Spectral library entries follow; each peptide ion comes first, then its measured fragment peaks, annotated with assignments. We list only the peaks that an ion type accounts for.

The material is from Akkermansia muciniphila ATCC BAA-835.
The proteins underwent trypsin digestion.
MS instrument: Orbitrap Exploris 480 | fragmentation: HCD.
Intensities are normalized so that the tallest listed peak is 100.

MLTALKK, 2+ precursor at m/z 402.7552
104.05	46	immonium M
129.10	51	y1-H2O+
130.09	6	y1-NH3+
147.11	9	y1+
173.09	3	int. TA
215.14	2	int. LT
217.14	100	a2+
242.19	9	int. LK
245.13	17	b2+
257.20	3	y2-H2O+
268.17	5	int. LTA-H2O
271.69	2	y5-H2O++
275.21	15	y2+
280.69	2	y5++
286.18	8	int. LTA
328.17	2	b3-H2O+
337.23	4	y6++
346.18	3	b3+
371.27	2	y3-NH3+
388.29	7	y3+
393.74	5	parent-H2O++
399.20	2	b4-H2O+
414.27	2	int. TALK
459.33	18	y4+
542.36	5	y5-H2O+
560.38	95	y5+
655.45	10	y6-H2O+
673.46	46	y6+
Estimated confidence: 99%